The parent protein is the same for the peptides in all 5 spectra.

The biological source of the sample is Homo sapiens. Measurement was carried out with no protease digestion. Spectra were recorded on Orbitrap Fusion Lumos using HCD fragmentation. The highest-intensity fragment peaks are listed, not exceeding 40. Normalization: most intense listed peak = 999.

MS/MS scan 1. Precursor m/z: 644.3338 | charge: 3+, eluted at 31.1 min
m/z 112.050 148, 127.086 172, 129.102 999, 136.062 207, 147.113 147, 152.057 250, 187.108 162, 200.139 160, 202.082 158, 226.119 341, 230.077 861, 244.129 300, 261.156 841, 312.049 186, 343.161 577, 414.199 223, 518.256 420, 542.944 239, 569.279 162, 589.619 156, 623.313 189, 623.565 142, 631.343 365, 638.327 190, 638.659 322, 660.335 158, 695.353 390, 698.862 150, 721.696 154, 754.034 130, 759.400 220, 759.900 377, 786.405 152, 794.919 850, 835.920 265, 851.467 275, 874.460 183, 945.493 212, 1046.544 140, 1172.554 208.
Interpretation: NDIAKANGTTADKIAADNK [high, 99%]
Ion assignments: y1-H2O (129.102), y1 (147.113), internal AK (200.139), a2 (202.082), b2 (230.077), y2-NH3 (244.129), y2 (261.156), b3 (343.161), b4 (414.199), y5 (518.256), y6 (631.343), precursor-H2O+++ (638.327), precursor-NH3+++ (638.659), y14++ (695.353), b14-NH3++ (698.862), y15++ (759.400), y15++ 13C (759.900), y16-NH3++ (786.405), y16++ (794.919), b17++ (835.920), y17++ (851.467), y8 (874.460), y9 (945.493), y10 (1046.544), b12 (1172.554)

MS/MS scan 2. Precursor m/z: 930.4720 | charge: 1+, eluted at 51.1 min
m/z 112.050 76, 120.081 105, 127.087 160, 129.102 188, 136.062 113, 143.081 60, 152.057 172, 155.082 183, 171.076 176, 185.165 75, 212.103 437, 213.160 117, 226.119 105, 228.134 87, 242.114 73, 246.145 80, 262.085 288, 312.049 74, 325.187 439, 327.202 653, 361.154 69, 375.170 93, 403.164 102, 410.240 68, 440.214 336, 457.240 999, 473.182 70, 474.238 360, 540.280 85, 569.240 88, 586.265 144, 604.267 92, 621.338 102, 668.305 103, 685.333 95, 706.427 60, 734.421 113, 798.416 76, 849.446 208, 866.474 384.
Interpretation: VLNM[+15.9949]PNLN [high, 99%]
Ion assignments: a2 (185.165), internal PN (212.103), b2 (213.160), y2-H2O (228.134), y2 (246.145), internal NM[+15.9949] (262.085), internal PNL (325.187), b3 (327.202), internal LNM[+15.9949] (375.170), b4-CH4SO (410.240), y4-NH3 (440.214), y4 (457.240), internal NM[+15.9949]PN (473.182), b4 (474.238), y5-CH4SO (540.280), b6-CH4SO (621.338), b6-NH3 (668.305), b6 (685.333), b7-CH4SO (734.421), b7 (798.416), precursor-CH4SO (866.474)

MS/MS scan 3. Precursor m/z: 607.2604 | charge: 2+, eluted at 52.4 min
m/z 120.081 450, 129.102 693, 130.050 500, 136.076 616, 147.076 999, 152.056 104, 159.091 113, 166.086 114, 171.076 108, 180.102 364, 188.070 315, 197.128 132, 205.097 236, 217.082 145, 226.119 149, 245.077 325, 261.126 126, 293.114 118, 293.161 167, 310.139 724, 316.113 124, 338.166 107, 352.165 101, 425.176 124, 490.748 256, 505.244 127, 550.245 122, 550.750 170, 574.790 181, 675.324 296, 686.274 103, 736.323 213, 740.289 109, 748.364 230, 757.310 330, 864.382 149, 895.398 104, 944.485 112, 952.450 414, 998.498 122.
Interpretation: DEAQQNAFYQ [high, 99%]
Ion assignments: imm(F) (120.081), y1-NH3 (130.050), imm(Y) (136.076), y1 (147.076), a2 (217.082), b2 (245.077), y2-NH3 (293.114), y2 (310.139), b3 (316.113), b6 (686.274), b7-NH3 (740.289), b7 (757.310)

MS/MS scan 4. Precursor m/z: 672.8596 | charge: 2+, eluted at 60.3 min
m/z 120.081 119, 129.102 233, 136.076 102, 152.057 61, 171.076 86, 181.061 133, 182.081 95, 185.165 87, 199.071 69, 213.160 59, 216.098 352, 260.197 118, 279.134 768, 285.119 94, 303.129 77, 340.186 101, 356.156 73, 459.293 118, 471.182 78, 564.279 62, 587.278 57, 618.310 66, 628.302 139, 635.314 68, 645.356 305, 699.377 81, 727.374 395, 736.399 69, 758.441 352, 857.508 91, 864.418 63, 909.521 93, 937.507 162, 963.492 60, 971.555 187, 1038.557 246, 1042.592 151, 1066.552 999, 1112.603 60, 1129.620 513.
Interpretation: SQSANVLGEAQKL [high, 99%]
Ion assignments: b2-NH3 (199.071), b2 (216.098), y2 (260.197), b3-H2O (285.119), b3 (303.129), b4-H2O (356.156), y4 (459.293), b5-NH3 (471.182), b6 (587.278), y6 (645.356), y7 (758.441), y8 (857.508), y9 (971.555), y10 (1042.592), y11-NH3 (1112.603), y11 (1129.620)

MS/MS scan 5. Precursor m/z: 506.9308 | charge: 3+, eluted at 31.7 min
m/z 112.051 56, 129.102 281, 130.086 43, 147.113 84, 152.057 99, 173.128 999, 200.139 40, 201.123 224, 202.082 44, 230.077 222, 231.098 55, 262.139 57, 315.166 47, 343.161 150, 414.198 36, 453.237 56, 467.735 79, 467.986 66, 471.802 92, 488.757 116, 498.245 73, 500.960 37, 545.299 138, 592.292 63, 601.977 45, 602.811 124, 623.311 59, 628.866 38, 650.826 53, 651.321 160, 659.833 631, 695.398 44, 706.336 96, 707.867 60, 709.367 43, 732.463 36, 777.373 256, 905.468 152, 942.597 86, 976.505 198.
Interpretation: TVNDIAKANGTTADK [high, 99%]
Ion assignments: y1-H2O (129.102), y1-NH3 (130.086), y1 (147.113), a2 (173.128), internal AK (200.139), b2 (201.123), internal ND-CO (202.082), internal ND (230.077), y2 (262.139), b3 (315.166), internal NDI (343.161), internal NDIA (414.198), y9++ (453.237), y10++ (488.757), y11++ (545.299), y6 (592.292), y12++ (602.811), y13-H2O++ (650.826), y13-NH3++ (651.321), y13++ (659.833), y7 (706.336), y14++ (709.367), y8 (777.373), y9 (905.468), y10 (976.505)

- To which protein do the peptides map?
  Immunoglobulin G-binding protein A (spa, P38507, Staphylococcus aureus).

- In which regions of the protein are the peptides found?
  DEAQQNAFYQ (40-49), VLNMPNLN (50-57), SQSANVLGEAQKL (73-85), TVNDIAKANGTTADK (422-436), NDIAKANGTTADKIAADNK (424-442).

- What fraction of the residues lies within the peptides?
  52 of 508 residues, which is 10%.